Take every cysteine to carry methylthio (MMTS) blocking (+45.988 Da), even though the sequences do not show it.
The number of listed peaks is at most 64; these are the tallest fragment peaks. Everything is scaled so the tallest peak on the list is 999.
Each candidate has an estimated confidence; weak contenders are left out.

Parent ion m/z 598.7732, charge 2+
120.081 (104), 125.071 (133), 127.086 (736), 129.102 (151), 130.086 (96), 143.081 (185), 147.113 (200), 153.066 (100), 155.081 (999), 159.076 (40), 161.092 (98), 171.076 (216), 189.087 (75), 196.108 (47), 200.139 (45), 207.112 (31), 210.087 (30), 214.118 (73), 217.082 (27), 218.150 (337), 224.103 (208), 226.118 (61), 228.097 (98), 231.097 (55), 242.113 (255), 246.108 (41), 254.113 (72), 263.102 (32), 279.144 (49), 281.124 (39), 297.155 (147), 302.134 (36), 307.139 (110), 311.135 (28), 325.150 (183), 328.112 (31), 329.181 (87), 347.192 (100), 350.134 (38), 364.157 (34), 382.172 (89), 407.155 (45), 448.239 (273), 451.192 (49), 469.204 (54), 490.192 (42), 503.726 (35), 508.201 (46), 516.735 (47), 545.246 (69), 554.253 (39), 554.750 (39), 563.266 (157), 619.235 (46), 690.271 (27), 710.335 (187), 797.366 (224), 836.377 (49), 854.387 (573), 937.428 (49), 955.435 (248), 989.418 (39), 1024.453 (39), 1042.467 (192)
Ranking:
- (+26.02)-AGSTGSFDTEAK - fairly high, 85%
Mass error: -3.2 ppm; Matched intensity: 81%; Measured neutral mass: 1195.532 Da; Residues whose order the peaks leave open: A1-G2
Fragment matches: 120.081 -> immonium F; 127.086 -> a2; 129.102 -> y1-H2O; 130.086 -> y1-NH3; 147.113 -> y1; 155.081 -> b2; 159.076 -> int(TG); 161.092 -> int(ST-CO); 171.076 -> int(ST-H2O); 189.087 -> int(ST); 200.139 -> y2-H2O; 214.118 -> a3; 217.082 -> int(DT); 218.150 -> y2; 224.103 -> b3-H2O; 228.097 -> int(GST-H2O); 231.097 -> int(TE); 242.113 -> b3; 246.108 -> int(GST); 263.102 -> int(FD); 302.134 -> int(TEA); 325.150 -> b4-H2O; 329.181 -> y3-H2O; 347.192 -> y3; 350.134 -> int(SFD); 382.172 -> b5-H2O; 407.155 -> int(GSFD); 448.239 -> y4; 469.204 -> b6-H2O; 563.266 -> y5; 710.335 -> y6; 797.366 -> y7; 836.377 -> y8-H2O; 854.387 -> y8; 937.428 -> y9-H2O; 955.435 -> y9; 1024.453 -> y10-H2O; 1042.467 -> y10

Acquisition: Biological source: Marchantia polymorpha. Enzyme: trypsin. Acquisition details: instrument Orbitrap Exploris 480, fragmentation HCD.